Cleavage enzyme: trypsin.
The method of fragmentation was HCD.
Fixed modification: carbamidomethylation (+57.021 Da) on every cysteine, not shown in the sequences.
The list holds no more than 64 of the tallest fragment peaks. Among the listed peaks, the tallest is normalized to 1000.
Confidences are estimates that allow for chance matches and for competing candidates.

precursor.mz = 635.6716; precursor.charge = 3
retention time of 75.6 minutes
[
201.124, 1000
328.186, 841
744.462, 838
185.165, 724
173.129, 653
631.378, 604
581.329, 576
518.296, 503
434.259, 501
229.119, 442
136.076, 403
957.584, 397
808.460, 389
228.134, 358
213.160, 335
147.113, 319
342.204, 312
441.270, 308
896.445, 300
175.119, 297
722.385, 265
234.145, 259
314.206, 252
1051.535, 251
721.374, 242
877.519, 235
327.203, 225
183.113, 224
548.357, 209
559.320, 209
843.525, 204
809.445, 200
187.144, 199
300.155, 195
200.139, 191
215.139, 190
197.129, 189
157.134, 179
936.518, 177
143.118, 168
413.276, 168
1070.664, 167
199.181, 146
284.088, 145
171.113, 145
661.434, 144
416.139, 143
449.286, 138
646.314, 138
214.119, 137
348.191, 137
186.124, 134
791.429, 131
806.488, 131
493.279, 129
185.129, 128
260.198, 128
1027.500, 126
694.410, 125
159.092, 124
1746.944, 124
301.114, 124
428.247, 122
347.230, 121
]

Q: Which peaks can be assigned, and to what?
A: 147.113 = y1, 234.145 = y2, 347.230 = y3, 434.259 = y4, 581.329 = y5, 694.410 = y6, 808.460 = y7, 936.518 = y9, 1051.535 = y10, 213.160 = b2, 328.186 = b3, 441.270 = b4, 791.429 = y7-17, 185.165 = a2, 413.276 = a4, 301.114 = DGQ internal, 342.204 = IDL internal, 348.191 = LFS internal, 416.139 = DGQD internal

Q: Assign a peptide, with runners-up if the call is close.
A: VIDLLDGQDGANLFSLSK
Match probability: 0.99